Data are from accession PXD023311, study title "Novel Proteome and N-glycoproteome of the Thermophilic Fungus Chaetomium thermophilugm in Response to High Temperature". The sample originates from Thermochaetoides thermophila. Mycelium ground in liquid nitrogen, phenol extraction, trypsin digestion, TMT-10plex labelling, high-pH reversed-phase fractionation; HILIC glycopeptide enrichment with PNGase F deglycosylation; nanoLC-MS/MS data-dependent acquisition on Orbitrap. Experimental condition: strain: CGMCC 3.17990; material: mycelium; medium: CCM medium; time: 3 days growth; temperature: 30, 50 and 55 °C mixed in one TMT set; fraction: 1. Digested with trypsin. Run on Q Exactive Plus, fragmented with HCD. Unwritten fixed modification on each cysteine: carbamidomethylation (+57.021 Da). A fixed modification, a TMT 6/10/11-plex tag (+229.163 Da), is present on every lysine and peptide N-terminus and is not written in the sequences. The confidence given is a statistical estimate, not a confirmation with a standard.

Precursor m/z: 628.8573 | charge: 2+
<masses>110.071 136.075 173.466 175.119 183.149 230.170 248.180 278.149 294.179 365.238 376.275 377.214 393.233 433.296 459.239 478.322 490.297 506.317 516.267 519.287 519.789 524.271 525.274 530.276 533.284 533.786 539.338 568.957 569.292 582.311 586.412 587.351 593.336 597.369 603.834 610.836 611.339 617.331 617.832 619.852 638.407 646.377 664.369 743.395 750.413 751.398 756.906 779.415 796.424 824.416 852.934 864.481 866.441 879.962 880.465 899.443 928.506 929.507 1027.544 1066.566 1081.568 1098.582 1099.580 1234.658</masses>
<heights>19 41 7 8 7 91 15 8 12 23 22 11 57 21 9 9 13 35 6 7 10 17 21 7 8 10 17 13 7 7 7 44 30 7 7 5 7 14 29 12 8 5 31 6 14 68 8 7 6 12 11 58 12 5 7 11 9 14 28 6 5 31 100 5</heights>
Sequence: YLSACGK, probability 0.99
Mods: only the fixed ones | Formula: C50[13C]8H95N11[15N]2O15S | Monoisotopic mass: 1255.7000 Da | Precursor mass error: +0.0 ppm | Intensity explained: 42% | Bond coverage: 5 of 6 | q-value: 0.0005 | Measured neutral mass: 1255.700 Da | Order taken from the database: A4-C5
Assigned peaks:
136.075  imm. Y
230.170  intact tag
365.238  a1
376.275  y1
393.233  b1
433.296  y2
478.322  a2
506.317  b2
619.852  precursor-18(2+)
646.377  b4-18
664.369  y4
751.398  y5
796.424  a5
824.416  b5
864.481  y6